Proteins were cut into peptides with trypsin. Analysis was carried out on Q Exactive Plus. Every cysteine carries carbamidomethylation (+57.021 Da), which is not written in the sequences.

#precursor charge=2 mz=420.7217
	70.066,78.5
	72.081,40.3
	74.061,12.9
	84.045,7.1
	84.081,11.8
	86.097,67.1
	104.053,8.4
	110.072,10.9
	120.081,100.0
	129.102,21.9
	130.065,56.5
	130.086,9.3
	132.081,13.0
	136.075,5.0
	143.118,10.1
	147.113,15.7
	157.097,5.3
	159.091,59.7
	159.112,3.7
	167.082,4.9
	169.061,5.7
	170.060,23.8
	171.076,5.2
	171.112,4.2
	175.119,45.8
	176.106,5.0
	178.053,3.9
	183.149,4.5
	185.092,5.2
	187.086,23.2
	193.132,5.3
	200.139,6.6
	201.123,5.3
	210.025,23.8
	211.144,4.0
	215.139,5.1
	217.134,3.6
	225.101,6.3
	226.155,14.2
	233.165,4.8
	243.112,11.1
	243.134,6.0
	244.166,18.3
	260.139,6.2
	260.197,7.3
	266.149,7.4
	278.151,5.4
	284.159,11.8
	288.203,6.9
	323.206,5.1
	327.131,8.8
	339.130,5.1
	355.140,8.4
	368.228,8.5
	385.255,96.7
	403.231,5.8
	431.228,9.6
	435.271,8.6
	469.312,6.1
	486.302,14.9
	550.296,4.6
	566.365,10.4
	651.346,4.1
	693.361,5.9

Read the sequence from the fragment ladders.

Precursor m/z 420.7217 at 2+ works out to 839.429 Da neutral mass.

The y ladder begins at 19.018 (water plus a proton) and is read from the C-terminus:
y1 175.119: +156.101 = R
y2 288.203: +113.084 = L/I
y3 385.255: +97.052 = P
y4 486.302: +101.047 = T
Spacing between the final y ion and MH+: 354.13 = a gap, left open

b series read N-terminus first; origin at a proton (1.007):
b? 169.061: +168.054 = a gap, left open
b? 355.140: +186.079 = W

Partial sequence: [168.054]WTPLR. Read L as L or I.

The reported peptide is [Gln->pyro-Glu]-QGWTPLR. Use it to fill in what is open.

168.054 Da is [Gln->pyro-Glu]-QG, whose residues add up to 168.053.
Calculated mass 839.429 Da; observed 839.429 Da.

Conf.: firm, 99%
Explained peaks:
* 70.066 = imm. P
* 74.061 = imm. T
* 84.045 = a1
* 86.097 = imm. L/I
* 159.091 = imm. W
* 169.061 = b2
* 175.119 = y1
* 288.203 = y2
* 355.140 = b3
* 368.228 = y3-NH3
* 385.255 = y3
* 486.302 = y4